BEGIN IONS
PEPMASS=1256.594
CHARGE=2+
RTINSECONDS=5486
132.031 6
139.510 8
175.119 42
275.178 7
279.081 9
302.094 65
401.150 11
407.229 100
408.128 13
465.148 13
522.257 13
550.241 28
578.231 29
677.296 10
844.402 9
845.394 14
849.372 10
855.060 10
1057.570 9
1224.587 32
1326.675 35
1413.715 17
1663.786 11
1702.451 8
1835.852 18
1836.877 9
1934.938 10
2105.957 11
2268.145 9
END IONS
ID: M(ox)MEGIVATSYSPGDKFFIDPYK
Est. probability: 65%
Other possibilities: MM(ox)EGIVATSYSPGDKFFIDPYK 35%
Too few site-determining ions to place the modification firmly.
Measured neutral mass: 2511.173 Da
Labelled peaks for the first candidate: b2 (279.081), b4-CH4SO (401.150), y3 (407.229), b3 (408.128), b4 (465.148), y4 (522.257), b5 (578.231), b6 (677.296), b8 (849.372), y8 (1057.570), precursor-CH4SO++ (1224.587), y11 (1326.675), y12 (1413.715), y14 (1663.786), y16 (1835.852), y17 (1934.938), b19 (2105.957)

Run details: Organism(s): Arabidopsis thaliana. The proteins had been digested by trypsin. Note that the data were acquired on Q Exactive HF with HCD fragmentation.